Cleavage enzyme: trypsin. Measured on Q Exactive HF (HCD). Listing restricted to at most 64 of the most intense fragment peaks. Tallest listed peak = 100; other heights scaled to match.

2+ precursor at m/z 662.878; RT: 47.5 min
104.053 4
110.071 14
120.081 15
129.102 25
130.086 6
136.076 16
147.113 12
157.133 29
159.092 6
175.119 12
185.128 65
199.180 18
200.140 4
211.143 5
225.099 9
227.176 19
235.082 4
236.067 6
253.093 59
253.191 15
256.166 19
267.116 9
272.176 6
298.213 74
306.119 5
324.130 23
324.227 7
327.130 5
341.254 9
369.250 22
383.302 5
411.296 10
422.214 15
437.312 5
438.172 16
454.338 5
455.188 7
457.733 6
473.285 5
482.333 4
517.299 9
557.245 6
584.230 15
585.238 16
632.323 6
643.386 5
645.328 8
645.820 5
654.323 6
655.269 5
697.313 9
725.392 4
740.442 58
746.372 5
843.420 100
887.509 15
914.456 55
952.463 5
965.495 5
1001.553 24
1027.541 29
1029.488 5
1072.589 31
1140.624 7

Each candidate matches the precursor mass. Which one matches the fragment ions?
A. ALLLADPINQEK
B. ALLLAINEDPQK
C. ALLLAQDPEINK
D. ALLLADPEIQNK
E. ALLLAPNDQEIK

Answer E: ALLLAPNDQEIK. Ion types: b and y; matched: 11 for A, 11 for B, 11 for C, 11 for D and 14 for E.

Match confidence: secure, 99%
Peak labels: [(147.113, "y1"), (517.299, "y4"), (632.323, "y5"), (746.372, "y6"), (843.420, "y7"), (422.214, "y7^2"), (914.456, "y8"), (457.733, "y8^2"), (1027.541, "y9"), (1140.624, "y10"), (185.128, "b2"), (298.213, "b3"), (411.296, "b4"), (482.333, "b5"), (129.102, "y1-H2O"), (130.086, "y1-NH3"), (157.133, "a2"), (383.302, "a4"), (454.338, "a5"), (199.180, "internal LL-CO"), (227.176, "internal LL"), (327.130, "internal PND"), (455.188, "internal PNDQ"), (584.230, "internal PNDQE"), (697.313, "internal PNDQEI")]
Probably mixed in: DHANFPGLGGLAR/2 at m/z 662.84, with y1 175.119, b2 253.093, b3 324.130, b4 438.172, y5 473.285, b5 585.238, y7 643.386, y8 740.442, y9 887.509, y10 1001.553, y11 1072.589